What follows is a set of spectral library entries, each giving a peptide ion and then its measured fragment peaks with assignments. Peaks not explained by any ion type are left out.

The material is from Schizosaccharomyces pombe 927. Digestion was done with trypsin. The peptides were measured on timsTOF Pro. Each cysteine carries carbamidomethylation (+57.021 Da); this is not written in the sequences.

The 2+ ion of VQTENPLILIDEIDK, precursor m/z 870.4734
311.1696	10	b3-H2O
329.1816	16	b3
375.2211	21	y3
438.2720	18	internal NPLI
440.2127	9	b4-H2O
458.2220	23	b4
572.2708	24	b5
619.2932	52	y5
641.8574	11	y11++
652.2950	11	b6-NH3
732.3766	63	y6
765.3704	11	b7-NH3
782.4071	25	b7
845.4677	51	y7
846.4667	54	y7 isotope
861.9633	36	precursor-NH3++
958.5480	31	y8
1071.6228	16	y9
1168.6799	100	y10
1282.7305	38	y11
1512.8293	38	y13
Assignment confidence: confident

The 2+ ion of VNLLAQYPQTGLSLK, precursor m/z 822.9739
214.1175	12	b2
228.1348	5	internal NL
327.2017	43	b3
341.2155	8	internal NLL
347.2309	6	y3
412.2524	9	internal NLLA
440.2899	8	b4
497.2724	4	internal PQTGL
511.3225	3	b5
517.3337	15	y5
611.3898	4	a6
618.3796	6	y6
622.3621	4	b6-NH3
639.3834	5	b6
746.4444	4	y7
785.4238	5	b7-NH3
802.4441	8	b7
825.4843	4	y8-H2O
826.4718	4	y8-NH3
843.4937	100	y8
1006.5579	36	y9
1117.5868	4	y10-NH3
1134.6224	22	y10
1167.5972	4	b11-H2O
1205.6567	28	y11
1318.7307	9	y12
Assignment confidence: confident

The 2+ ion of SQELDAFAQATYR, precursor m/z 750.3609
345.1391	49	b3
439.2260	22	y3
458.2228	27	b4
510.2641	34	y4
621.2914	17	y5-NH3
638.3280	45	y5
709.3633	100	y6
856.4298	70	y7
927.4677	79	y8
1042.4982	54	y9
1043.5040	69	y9 isotope
1155.5720	25	y10
1284.6147	32	y11
Assignment confidence: confident

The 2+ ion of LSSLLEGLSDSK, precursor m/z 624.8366
234.1466	8	y2
270.1436	19	b3-H2O
300.1537	6	internal LEG
331.1644	3	y3-H2O
349.1705	8	y3
356.2202	4	internal LLE
373.2448	11	a4
383.2300	10	b4-H2O
401.2397	9	b4
418.1949	3	y4-H2O
436.2033	18	y4
549.2896	15	y5
588.3014	10	y6-H2O
606.3085	66	y6
700.3817	5	b7
717.3416	19	y7-H2O
735.3520	100	y7
848.4357	78	y8
961.5221	17	y9
1048.5536	29	y10
1135.5840	19	y11
Assignment confidence: confident

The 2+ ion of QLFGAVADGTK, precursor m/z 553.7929
305.1785	13	y3
372.1915	12	b3-NH3
389.2199	10	b3
420.2062	9	y4
428.2268	5	b4-H2O
429.2147	14	b4-NH3
491.2475	35	y5
499.2646	9	b5-H2O
572.3093	6	y6-H2O
590.3156	28	y6
661.3552	31	y7
669.3660	7	b7-H2O
718.3724	100	y8
847.4290	7	y9-H2O
865.4474	19	y9
978.5136	6	y10
Assignment confidence: confident